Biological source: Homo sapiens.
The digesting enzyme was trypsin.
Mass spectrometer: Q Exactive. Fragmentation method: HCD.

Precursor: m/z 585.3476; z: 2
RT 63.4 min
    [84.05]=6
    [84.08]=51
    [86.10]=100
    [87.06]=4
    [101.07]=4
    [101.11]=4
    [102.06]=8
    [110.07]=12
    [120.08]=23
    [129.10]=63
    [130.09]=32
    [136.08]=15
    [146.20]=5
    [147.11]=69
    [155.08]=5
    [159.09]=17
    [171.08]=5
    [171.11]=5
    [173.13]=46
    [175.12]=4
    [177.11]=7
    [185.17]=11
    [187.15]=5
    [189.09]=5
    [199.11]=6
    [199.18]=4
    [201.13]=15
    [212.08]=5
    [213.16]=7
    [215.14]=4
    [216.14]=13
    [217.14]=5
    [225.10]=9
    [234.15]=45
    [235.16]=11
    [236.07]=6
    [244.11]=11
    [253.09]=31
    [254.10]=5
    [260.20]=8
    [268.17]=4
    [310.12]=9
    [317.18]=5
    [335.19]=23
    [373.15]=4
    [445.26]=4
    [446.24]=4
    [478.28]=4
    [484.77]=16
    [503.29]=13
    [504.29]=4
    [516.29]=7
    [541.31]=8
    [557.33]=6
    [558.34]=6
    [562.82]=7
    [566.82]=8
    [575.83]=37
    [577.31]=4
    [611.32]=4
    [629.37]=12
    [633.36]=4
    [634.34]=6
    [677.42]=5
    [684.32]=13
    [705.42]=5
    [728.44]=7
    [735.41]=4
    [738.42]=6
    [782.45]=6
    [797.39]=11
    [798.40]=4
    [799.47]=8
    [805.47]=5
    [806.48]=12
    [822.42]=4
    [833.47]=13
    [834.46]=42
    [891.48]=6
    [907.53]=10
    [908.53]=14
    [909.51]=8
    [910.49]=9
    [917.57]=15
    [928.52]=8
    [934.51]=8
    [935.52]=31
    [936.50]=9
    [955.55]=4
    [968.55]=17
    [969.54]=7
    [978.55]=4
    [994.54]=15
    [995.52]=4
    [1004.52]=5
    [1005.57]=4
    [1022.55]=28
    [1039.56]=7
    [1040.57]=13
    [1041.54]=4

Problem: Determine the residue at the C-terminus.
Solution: Lysine, i.e. K.

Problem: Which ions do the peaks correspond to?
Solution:
mz,ion
147.11,y1
260.20,y2
253.09,b2
310.12,b3
684.32,b7
797.39,b8
910.49,b9
129.10,y1-H2O
130.09,y1-NH3
1005.57,b10-H2O
503.29,b10-H2O(2+)
225.10,a2
84.08,immonium K-NH3
86.10,immonium L/I
101.11,immonium K
110.07,immonium H
120.08,immonium F

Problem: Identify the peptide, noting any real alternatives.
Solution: DHGFAGVILIK [98%]

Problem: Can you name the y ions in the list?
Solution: y1 and y2.

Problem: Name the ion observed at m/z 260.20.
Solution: That's y2 at m/z 260.20, in other words the last 2 residues (IK), charge 1+.